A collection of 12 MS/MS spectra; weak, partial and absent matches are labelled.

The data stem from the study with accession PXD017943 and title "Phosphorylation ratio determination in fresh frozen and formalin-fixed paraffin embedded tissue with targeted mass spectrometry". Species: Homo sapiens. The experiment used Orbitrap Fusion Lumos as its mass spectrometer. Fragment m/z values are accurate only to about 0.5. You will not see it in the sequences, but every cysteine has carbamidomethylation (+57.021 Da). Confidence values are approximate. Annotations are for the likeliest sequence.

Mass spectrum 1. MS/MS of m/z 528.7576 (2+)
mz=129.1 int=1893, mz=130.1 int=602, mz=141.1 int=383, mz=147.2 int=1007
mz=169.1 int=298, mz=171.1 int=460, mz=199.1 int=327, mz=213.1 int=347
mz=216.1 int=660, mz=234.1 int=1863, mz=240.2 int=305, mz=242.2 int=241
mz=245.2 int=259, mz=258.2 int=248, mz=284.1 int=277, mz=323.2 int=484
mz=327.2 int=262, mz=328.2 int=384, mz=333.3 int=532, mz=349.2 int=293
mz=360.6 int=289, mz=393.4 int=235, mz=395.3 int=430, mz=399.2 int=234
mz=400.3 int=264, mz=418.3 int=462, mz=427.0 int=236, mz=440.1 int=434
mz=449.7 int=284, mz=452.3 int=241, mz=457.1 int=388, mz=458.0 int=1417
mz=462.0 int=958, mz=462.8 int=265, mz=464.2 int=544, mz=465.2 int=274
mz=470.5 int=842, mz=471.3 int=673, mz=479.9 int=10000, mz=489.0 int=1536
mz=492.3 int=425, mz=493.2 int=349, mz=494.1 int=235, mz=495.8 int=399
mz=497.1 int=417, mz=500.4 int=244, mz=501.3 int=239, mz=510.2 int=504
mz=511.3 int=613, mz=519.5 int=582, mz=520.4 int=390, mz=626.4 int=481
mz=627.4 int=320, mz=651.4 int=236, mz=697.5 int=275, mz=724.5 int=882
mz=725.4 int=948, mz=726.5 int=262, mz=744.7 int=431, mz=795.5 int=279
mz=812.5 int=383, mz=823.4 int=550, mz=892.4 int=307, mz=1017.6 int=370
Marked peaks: 147.2 is y1, 234.1 is y2, 333.3 is y3, 462.0 is y4, 258.2 is b2, 724.5 is b6, 823.4 is b7, 216.1 is y2-H2O, 240.2 is b2-H2O, 327.2 is b3-H3PO4, 626.4 is b6-H3PO4, 725.4 is b7-H3PO4, 812.5 is b8-H3PO4, 892.4 is b8-H2O, 129.1 is a1 or y1-H2O, 479.9 is precursor-H3PO4 2+, 462.8 is y4 iso1, 726.5 is b7-H3PO4 iso1
First choice: RTS(ph)LGEVSK
How sure: probable, 85%
Other possibilities: RT(ph)SLGEVSK, unlikely, 10%
The site of the modification is ambiguous.

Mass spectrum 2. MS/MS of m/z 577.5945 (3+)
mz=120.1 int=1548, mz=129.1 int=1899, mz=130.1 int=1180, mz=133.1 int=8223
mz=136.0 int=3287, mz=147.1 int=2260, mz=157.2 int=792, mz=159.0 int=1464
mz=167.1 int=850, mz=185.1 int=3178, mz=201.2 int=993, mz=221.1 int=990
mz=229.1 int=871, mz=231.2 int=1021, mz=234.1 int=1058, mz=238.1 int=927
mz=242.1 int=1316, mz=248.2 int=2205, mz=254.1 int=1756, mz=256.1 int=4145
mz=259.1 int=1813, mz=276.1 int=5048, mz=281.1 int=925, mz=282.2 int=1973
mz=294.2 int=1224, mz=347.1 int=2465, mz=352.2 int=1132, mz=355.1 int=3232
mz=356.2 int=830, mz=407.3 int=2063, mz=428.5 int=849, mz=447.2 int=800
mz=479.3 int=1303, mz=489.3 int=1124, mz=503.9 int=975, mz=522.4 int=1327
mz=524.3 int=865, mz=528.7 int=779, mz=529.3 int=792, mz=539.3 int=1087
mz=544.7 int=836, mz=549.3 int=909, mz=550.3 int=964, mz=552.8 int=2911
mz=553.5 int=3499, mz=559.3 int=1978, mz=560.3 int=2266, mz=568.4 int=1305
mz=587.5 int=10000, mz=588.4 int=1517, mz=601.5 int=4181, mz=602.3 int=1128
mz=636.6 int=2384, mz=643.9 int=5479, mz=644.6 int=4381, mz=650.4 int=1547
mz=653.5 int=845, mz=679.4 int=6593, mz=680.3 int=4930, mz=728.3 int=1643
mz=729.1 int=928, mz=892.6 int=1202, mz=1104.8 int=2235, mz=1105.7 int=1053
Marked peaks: 147.1 is y1, 294.2 is y2, 407.3 is y3, 522.4 is y4, 650.4 is y5, 892.6 is y7, 447.2 is y7 2+, 552.8 is y9 2+, 636.6 is y10 2+, 728.3 is y12 2+, 276.1 is b2, 347.1 is b3, 129.1 is y1-H2O, 587.5 is y10-H3PO4 2+, 643.9 is y11-H3PO4 2+, 679.4 is y12-H3PO4 2+, 529.3 is b5-H3PO4, 120.1 is immonium F
First choice: DCALS(ph)PDELKDLFK
How sure: confident, 99%

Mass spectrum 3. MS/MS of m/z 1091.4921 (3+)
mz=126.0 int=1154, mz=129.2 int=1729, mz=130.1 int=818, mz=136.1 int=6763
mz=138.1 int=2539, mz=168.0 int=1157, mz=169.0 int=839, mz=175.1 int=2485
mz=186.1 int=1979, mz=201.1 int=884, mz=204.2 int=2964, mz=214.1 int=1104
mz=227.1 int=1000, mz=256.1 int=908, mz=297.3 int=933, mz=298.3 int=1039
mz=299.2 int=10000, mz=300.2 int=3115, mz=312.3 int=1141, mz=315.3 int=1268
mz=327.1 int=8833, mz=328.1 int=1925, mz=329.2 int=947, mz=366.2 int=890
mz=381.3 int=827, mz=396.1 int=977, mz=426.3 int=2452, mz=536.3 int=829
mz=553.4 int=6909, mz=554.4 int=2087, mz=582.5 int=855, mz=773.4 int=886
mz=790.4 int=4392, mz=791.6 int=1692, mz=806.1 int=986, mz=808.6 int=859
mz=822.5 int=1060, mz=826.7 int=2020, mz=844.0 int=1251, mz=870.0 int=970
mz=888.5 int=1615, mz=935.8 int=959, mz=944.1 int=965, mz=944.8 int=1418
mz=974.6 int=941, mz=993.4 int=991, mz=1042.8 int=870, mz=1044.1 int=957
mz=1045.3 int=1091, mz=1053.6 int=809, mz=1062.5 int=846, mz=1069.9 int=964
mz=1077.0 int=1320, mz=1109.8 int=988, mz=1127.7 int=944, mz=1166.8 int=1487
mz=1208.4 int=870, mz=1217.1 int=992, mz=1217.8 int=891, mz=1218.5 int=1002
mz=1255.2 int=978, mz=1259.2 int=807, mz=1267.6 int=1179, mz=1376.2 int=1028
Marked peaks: no assignments
First choice: no confident match

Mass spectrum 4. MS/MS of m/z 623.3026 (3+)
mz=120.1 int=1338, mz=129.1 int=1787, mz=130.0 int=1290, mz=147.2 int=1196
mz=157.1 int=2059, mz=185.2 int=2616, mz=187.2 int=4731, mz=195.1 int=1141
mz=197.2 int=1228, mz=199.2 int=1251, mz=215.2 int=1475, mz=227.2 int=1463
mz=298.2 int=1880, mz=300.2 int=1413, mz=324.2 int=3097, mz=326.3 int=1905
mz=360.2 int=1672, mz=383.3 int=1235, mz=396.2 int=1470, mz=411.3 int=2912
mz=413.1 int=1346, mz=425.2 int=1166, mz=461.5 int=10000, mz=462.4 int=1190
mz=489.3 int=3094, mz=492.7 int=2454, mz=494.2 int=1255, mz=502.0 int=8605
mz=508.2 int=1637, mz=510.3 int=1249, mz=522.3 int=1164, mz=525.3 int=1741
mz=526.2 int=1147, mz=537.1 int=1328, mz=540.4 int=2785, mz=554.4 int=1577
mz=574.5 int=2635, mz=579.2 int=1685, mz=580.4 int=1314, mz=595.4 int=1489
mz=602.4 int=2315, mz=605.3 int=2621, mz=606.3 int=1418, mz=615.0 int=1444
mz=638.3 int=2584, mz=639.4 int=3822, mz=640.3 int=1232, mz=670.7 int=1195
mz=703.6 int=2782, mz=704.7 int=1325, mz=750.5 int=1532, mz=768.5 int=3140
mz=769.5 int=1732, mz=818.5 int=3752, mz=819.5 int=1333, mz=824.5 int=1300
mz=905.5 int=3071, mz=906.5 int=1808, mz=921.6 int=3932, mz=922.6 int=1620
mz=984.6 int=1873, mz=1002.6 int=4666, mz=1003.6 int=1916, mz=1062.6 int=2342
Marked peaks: 147.2 is y1, 360.2 is y3, 489.3 is y4, 602.4 is y5, 703.6 is y6, 818.5 is y7, 905.5 is y8, 1002.6 is y9, 502.0 is y9 2+, 215.2 is b2, 396.2 is b3, 638.3 is b5, 197.2 is b2-H2O, 298.2 is b3-H3PO4, 411.3 is b4-H3PO4, 540.4 is b5-H3PO4, 639.4 is b6-H3PO4, 768.5 is b7-H3PO4, 574.5 is b10-H2O 2+, 187.2 is a2, 640.3 is b6-H3PO4 iso1, 704.7 is y6 iso1, 769.5 is b7-H3PO4 iso1, 819.5 is y7 iso1, 906.5 is y8 iso1, 1003.6 is y9 iso1
First choice: TIT(ph)LEVEPSDTIENVK
How sure: likely, 70%
Other possibilities: T(ph)ITLEVEPSDTIENVK, unlikely, 30%
The site of the modification is ambiguous.

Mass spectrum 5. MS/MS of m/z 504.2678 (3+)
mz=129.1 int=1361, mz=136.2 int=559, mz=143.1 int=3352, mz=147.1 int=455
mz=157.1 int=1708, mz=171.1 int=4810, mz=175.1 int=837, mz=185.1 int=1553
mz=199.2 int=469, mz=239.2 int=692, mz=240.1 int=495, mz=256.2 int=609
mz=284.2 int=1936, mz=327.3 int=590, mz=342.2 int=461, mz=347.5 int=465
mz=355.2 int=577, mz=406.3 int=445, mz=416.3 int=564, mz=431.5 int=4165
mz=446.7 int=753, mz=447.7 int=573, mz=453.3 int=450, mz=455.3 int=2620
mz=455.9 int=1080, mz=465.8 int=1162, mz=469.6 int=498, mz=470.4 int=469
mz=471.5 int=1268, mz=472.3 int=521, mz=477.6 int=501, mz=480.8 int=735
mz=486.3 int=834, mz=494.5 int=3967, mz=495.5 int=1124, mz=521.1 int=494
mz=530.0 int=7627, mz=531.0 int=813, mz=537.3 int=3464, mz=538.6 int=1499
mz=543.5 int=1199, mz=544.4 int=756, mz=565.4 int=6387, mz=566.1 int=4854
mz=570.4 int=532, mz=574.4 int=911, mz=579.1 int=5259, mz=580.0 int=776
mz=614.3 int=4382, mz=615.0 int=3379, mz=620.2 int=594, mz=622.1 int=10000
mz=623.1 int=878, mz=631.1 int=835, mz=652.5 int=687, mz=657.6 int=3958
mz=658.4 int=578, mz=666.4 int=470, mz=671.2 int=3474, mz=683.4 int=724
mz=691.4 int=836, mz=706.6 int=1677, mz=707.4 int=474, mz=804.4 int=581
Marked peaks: 175.1 is y1, 537.3 is y5, 431.5 is y8 2+, 543.5 is y10 2+, 579.1 is y11 2+, 614.3 is y12 2+, 671.2 is y13 2+, 706.6 is y14 2+, 171.1 is b2, 284.2 is b3, 355.2 is b4, 157.1 is y1-H2O, 494.5 is y10-H3PO4 2+, 530.0 is y11-H3PO4 2+, 565.4 is y12-H3PO4 2+, 622.1 is y13-H3PO4 2+, 657.6 is y14-H3PO4 2+, 143.1 is a2, 256.2 is a3, 455.3 is a6
First choice: VALAAGS(ph)PARPPPAR
How sure: confident, 99%

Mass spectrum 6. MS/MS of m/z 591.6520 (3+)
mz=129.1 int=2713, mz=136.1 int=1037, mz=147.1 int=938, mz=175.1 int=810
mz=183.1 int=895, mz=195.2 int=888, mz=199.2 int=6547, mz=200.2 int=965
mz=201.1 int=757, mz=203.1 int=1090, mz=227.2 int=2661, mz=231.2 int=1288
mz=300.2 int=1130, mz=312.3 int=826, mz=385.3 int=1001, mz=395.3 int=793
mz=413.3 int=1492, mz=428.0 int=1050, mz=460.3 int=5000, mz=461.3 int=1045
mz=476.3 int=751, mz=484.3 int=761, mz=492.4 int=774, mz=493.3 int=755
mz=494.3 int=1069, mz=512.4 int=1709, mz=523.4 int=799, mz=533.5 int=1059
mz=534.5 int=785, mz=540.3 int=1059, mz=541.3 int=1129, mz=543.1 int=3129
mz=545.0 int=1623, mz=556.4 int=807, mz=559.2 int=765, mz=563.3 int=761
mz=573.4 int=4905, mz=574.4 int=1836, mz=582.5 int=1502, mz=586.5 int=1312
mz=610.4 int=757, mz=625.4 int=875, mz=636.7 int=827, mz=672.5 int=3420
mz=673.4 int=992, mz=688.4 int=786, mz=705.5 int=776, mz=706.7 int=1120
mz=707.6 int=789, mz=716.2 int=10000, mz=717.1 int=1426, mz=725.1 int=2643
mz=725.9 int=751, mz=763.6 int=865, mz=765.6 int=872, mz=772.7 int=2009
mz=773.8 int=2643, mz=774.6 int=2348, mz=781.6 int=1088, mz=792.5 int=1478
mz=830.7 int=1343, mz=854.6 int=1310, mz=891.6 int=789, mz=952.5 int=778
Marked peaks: 147.1 is y1, 460.3 is y4, 705.5 is y7, 792.5 is y8, 891.6 is y9, 773.8 is y15 2+, 830.7 is y16 2+, 227.2 is b2, 385.3 is b4, 129.1 is y1-H2O, 688.4 is y7-NH3, 545.0 is y11-H3PO4 2+, 725.1 is y15-H3PO4 2+, 781.6 is y16-H3PO4 2+, 199.2 is a2, 461.3 is y4 iso1
First choice: ILSATTS(ph)KVSSTGLSLK
How sure: likely, 65%
Other possibilities: ILSAT(ph)TSKVSSTGLSLK, unlikely, 15%; ILSATT(ph)SKVSSTGLSLK, unlikely, 15%
The site of the modification is ambiguous.

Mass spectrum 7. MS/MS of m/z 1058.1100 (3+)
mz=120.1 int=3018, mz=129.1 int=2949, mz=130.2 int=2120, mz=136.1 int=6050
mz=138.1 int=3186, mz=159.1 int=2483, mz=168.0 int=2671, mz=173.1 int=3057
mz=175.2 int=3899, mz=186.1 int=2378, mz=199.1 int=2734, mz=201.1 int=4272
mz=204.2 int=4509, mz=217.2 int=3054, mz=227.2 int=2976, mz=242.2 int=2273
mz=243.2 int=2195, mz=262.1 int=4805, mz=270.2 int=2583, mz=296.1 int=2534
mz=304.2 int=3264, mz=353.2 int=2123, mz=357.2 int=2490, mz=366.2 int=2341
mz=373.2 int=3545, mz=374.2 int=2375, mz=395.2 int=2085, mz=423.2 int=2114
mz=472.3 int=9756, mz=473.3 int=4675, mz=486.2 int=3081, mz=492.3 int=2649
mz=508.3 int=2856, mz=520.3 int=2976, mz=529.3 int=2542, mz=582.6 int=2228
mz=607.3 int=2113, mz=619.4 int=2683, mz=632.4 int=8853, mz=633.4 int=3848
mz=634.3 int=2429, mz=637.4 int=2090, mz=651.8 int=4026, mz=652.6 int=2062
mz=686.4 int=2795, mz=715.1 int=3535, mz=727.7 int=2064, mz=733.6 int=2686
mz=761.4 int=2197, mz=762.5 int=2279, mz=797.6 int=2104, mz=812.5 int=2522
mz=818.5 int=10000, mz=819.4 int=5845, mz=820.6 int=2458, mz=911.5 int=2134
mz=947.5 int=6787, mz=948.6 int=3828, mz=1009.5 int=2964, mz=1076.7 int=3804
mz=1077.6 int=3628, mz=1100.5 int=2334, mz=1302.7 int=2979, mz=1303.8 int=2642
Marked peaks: 175.2 is y1, 262.1 is y2, 472.3 is y4, 632.4 is y5, 761.4 is y6, 818.5 is y7, 947.5 is y8, 1076.7 is y9, 1302.7 is y11, 651.8 is y11 2+, 201.1 is b2, 270.2 is b3-H3PO4, 486.2 is b5-H3PO4, 173.1 is a2, 120.1 is immonium F, 136.1 is immonium Y, 633.4 is y5 iso1, 819.4 is y7 iso1, 1303.8 is y11 iso1
First choice: ISS(ph)ESFSSLGSDYLETSPEEEGECPLSR
How sure: possible, 40%
Other possibilities: ISSES(ph)FSSLGSDYLETSPEEEGECPLSR, unlikely, 35%; IS(ph)SESFSSLGSDYLETSPEEEGECPLSR, unlikely, 10%; ISSESFSSLGSDYLETS(ph)PEEEGECPLSR, unlikely, 10%
The site of the modification is ambiguous.

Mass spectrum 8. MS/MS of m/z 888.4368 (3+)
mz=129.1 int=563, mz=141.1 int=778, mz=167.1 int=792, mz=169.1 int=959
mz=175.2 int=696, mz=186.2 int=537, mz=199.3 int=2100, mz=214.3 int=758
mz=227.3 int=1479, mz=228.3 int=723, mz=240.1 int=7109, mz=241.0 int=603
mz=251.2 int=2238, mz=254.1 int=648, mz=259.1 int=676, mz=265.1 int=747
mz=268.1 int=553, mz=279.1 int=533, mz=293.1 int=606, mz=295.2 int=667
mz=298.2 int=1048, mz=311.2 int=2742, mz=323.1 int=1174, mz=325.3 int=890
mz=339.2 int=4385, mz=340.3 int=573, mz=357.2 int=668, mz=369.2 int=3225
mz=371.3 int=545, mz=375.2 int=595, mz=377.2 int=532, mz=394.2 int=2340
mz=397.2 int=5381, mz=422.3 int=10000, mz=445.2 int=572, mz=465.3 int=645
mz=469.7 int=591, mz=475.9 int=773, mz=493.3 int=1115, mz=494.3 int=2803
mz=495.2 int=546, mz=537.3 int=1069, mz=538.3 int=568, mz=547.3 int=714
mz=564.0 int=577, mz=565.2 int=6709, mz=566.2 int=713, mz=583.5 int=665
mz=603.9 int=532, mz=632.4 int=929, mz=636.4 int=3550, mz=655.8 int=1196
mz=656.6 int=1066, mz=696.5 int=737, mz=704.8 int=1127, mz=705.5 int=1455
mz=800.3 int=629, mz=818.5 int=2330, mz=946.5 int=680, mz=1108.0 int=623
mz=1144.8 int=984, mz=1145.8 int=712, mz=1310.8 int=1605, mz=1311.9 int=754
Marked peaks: 175.2 is y1, 375.2 is y3, 632.4 is y5, 818.5 is y7, 946.5 is y8, 1144.8 is y10, 704.8 is y12 2+, 227.3 is b2, 583.5 is b5, 696.5 is b6, 357.2 is y3-H2O, 1310.8 is y12-H3PO4, 199.3 is a2, 1145.8 is y10 iso1, 1311.9 is y12-H3PO4 iso1
First choice: ILLENLGEASSQPS(ph)PTQSVQETVR
How sure: probable, 90%
Other possibilities: ILLENLGEASSQPSPT(ph)QSVQETVR, unlikely, 5%
The site of the modification is ambiguous.

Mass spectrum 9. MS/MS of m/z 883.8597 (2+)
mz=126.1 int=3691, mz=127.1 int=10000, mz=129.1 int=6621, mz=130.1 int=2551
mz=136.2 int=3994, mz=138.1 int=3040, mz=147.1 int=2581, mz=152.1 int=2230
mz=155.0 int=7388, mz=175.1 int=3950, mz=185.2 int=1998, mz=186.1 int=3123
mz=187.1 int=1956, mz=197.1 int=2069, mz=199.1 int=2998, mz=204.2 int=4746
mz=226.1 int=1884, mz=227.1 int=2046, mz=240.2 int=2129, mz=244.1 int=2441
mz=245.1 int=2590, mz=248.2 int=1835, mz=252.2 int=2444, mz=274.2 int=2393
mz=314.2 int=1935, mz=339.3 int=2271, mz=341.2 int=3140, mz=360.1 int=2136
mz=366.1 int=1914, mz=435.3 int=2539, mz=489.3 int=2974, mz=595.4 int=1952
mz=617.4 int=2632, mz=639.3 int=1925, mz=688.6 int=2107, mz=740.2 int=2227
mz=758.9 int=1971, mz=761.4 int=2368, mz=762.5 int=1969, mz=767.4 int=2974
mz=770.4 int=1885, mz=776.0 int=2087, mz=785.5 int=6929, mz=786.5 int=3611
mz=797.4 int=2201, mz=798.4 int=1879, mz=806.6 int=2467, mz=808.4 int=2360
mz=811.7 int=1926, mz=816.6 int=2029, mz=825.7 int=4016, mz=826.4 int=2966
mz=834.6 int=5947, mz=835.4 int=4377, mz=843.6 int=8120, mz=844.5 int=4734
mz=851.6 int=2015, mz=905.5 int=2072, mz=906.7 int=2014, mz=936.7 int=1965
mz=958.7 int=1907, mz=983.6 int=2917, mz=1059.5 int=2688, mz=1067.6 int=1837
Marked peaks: no assignments
First choice: none found

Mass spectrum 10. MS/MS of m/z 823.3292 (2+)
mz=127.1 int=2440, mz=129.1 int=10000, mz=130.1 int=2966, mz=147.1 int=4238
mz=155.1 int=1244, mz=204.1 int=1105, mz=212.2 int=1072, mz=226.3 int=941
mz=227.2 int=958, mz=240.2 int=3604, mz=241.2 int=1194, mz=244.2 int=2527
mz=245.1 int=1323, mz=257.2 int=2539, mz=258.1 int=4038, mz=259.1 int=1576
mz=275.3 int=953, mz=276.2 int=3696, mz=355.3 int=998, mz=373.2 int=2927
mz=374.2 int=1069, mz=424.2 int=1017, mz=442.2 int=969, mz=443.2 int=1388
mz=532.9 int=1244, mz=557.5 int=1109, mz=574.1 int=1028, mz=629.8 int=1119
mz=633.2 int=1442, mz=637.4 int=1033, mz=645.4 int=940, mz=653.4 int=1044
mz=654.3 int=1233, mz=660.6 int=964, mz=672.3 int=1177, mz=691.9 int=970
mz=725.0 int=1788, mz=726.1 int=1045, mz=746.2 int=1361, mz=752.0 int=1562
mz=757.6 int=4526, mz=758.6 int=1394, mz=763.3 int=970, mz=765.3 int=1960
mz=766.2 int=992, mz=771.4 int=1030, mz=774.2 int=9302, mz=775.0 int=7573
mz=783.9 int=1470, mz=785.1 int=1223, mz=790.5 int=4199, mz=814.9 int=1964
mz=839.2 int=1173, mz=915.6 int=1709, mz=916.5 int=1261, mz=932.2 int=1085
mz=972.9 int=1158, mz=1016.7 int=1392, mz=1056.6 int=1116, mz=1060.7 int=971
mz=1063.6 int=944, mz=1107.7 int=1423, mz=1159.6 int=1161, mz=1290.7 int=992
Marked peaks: 147.1 is y1, 276.2 is y2, 633.2 is y5, 258.1 is b2, 129.1 is y1-H2O, 1290.7 is y11-H3PO4, 240.2 is b2-H2O, 672.3 is b6-H3PO4, 774.2 is precursor-H3PO4 2+
First choice: KETES(ph)DQDDEIEK
How sure: possible, 55%
Other possibilities: KET(ph)ESDQDDEIEK, possible, 40%
The site of the modification is ambiguous.

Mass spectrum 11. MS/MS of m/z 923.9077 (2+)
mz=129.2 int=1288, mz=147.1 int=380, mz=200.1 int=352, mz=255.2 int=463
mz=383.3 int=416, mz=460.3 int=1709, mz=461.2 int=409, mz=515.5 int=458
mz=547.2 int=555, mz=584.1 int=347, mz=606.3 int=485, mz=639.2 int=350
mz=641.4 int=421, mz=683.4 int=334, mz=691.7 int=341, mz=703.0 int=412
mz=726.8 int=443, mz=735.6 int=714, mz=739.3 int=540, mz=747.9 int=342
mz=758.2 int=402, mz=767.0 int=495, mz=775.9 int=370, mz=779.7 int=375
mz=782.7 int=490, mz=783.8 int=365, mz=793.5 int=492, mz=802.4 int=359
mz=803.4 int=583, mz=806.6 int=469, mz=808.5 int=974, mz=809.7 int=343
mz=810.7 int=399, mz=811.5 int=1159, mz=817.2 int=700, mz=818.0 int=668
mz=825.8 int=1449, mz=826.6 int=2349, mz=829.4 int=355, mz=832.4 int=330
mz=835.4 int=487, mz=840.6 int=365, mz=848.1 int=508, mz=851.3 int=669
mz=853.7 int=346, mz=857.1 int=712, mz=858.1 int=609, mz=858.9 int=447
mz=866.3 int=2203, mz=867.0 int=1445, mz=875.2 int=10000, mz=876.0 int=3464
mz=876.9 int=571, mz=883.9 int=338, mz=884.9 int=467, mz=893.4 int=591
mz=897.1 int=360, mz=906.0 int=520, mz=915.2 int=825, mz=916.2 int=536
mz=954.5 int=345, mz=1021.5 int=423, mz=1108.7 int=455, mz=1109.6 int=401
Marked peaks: 147.1 is y1, 460.3 is y4, 547.2 is y5, 893.4 is y9, 1021.5 is y11, 747.9 is y15 2+, 739.3 is b6, 954.5 is b9, 129.2 is y1-H2O, 255.2 is b3-H3PO4, 383.3 is b4-H3PO4, 641.4 is b6-H3PO4, 866.3 is b8-NH3, 875.2 is precursor-H3PO4 2+, 915.2 is precursor-H2O 2+, 461.2 is y4 iso1
First choice: KGS(ph)KEESGASASTSPSEK
How sure: confident, 99%

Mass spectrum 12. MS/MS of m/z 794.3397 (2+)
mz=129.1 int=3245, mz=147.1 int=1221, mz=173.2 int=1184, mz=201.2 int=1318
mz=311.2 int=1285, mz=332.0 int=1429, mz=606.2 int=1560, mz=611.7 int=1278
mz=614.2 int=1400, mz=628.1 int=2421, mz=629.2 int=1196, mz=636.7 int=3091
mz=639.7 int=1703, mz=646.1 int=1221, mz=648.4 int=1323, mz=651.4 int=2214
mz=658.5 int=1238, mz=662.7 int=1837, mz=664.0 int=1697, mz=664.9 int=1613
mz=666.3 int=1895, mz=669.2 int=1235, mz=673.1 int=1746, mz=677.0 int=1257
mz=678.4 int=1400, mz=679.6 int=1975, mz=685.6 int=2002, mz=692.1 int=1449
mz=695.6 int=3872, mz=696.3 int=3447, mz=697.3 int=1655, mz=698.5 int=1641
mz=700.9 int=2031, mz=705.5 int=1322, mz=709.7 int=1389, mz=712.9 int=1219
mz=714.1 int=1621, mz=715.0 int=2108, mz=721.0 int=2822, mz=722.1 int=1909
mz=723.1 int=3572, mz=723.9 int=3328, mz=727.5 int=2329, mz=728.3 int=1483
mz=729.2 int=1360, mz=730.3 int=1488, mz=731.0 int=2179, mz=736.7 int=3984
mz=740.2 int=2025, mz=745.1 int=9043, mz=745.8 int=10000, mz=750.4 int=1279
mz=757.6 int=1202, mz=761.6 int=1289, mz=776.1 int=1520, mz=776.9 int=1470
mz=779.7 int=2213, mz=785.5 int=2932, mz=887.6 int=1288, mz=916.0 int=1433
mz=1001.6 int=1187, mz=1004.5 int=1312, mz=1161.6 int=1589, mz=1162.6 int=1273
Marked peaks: 147.1 is y1, 201.2 is b2, 129.1 is y1-H2O, 1001.6 is y9-H3PO4, 1161.6 is y10-H3PO4, 696.3 is y12-H3PO4 2+, 311.2 is b3-H2O, 173.2 is a2, 745.8 is precursor-H3PO4 2+, 785.5 is precursor-H2O 2+, 1162.6 is y10-H3PO4 iso1
First choice: VTQCDEENGT(ph)VKK
How sure: probable, 95%